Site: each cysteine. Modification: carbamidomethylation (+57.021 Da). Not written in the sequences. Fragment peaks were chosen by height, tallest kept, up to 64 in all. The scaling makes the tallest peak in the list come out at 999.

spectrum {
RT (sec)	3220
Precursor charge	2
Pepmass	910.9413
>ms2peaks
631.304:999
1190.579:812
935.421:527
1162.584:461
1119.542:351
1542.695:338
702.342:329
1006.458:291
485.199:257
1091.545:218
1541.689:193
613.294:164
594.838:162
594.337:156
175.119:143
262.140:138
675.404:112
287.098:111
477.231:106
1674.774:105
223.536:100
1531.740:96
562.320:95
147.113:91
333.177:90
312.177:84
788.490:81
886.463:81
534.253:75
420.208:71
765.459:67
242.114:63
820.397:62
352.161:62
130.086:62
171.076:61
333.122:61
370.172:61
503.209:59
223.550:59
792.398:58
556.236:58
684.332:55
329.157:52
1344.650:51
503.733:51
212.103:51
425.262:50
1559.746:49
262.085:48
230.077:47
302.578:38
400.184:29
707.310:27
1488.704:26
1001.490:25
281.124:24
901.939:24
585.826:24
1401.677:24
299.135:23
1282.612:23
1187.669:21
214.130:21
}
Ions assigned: 147.113 y1 +K, 262.140 y2 +D, 333.177 y3 +A, 420.208 y4 +S, 477.231 y5 +G, 534.253 y6 +G, 631.304 y7 +P, 702.342 y8 +A, 886.463 y10 +AI, 1001.490 y11 +D, 214.130 b2 +GR, 329.157 b3 +D, 707.310 b7, 820.397 b8 +I, 935.421 b9 +D, 1006.458 b10 +A, 503.733 b10^2+, 1119.542 b11 +I, 1190.579 b12 +A, 1344.650 b14 +PG, 1401.677 b15 +G, 1488.704 b16 +S, 1559.746 b17 +A, 1674.774 b18 +D, 130.086 y1-NH3, 613.294 y7-H2O, 684.332 y8-H2O, 792.398 a8, 1091.545 a11, 1162.584 a12, 1531.740 a17, 901.939 p-H2O^2+, 212.103 int PGG, 230.077 int DGG, 299.135 int PGGS, 370.172 int PGGSA, 485.199 int PGGSAD
Suggested sequence: GRDGGTYIDAIAPGGSADK, near certain
Modifications: none
Elemental formula: C76H121N23O29
Calculated monoisotopic mass: 1819.8701 Da
Error: -1.1 ppm
Intensity explained: 72%
Backbone bonds with an ion: 14 of 18
Source protein: PDZ domain-containing protein (KK1_021095, A0A151UC28)
Protein's organism: Cajanus cajan

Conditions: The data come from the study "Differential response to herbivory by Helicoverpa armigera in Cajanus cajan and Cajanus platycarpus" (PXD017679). organism=Cajanus cajan. The sample: material: leaf. Proteolysis: trypsin. MS instrument: Q Exactive HF.